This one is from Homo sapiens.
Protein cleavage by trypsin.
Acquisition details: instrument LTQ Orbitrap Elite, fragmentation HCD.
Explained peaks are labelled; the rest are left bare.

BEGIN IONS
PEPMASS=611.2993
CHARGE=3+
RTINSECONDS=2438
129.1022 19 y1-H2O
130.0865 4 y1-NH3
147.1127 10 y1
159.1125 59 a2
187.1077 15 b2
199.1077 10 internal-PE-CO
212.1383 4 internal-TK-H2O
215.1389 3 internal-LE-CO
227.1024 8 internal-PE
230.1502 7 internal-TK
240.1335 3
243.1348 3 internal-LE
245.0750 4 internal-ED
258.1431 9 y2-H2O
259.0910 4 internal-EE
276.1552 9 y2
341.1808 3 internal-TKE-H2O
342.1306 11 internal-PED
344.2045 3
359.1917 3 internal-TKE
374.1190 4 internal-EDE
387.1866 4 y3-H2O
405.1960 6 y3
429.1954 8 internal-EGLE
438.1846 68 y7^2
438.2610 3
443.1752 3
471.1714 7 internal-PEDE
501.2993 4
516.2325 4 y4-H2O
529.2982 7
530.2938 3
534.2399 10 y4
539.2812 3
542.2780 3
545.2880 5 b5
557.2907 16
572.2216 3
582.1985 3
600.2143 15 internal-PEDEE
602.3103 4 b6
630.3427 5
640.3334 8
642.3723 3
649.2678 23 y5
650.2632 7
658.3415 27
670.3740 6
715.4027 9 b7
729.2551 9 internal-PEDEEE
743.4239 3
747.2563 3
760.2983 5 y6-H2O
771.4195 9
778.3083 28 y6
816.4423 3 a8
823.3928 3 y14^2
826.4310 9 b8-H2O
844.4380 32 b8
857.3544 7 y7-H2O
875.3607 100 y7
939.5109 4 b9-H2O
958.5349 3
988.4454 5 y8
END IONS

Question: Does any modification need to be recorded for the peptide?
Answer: No, none to report.

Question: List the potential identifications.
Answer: SVTKEGLELPEDEEEK
Estimated confidence: very strong, 99%